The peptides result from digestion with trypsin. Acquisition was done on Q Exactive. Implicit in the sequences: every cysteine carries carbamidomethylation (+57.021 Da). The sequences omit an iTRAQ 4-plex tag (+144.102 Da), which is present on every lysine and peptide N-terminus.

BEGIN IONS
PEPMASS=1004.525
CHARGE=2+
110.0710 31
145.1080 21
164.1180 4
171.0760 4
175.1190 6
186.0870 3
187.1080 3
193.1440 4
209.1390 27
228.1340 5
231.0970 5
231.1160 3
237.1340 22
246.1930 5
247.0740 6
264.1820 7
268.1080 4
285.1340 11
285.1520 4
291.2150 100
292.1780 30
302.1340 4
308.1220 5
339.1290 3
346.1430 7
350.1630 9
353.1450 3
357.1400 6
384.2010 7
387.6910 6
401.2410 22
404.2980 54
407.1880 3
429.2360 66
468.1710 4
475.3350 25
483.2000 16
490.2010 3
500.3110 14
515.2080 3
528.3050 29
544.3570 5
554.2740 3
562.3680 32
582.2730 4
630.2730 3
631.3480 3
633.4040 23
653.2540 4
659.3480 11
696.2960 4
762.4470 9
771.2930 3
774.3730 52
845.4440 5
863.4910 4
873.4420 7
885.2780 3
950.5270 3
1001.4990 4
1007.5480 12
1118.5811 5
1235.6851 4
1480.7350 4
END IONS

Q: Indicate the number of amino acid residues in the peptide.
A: Peptide length = 16 residues.

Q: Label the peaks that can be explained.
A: 291.2150 y(1) +K, 404.2980 y(2) +I, 475.3350 y(3) +A, 562.3680 y(4) +S, 633.4040 y(5) +A, 762.4470 y(6) +E, 863.4910 y(7) +T, 950.5270 y(8) +S, 1007.5480 y(9) +G, 1480.7350 y(13), 292.1780 b(1) +F, 429.2360 b(2) +H, 528.3050 b(3) +V, 659.3480 b(4) +M, 774.3730 b(5) +D, 873.4420 b(6) +V, 1001.4990 b(7) +Q, 544.3570 y(4)-H2O, 1118.5811 y(10)-NH3, 264.1820 a(1), 401.2410 a(2), 500.3110 a(3), 631.3480 a(4), 845.4440 a(6), 186.0870 int. QG, 209.1390 int. HV-CO, 228.1340 int. VQ, 231.0970 int. TE, 231.1160 int. VM, 237.1340 int. HV, 247.0740 int. MD, 302.1340 int. TEA, 346.1430 int. VMD, 483.2000 int. HVMD, 110.0710 imm. H, 145.1080 cleaved tag

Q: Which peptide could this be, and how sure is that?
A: {"FHVMDVQGSTEASAIK": 0.99}

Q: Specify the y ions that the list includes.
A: y1, y2, y3, y4, y5, y6, y7, y8, y9 and y13.

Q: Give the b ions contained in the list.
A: b1, b2, b3, b4, b5, b6 and b7.

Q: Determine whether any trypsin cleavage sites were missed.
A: There are none.

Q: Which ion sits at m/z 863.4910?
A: What appears at m/z 863.4910 is y(7), namely the last 7 residues (TEASAIK), charge 1+.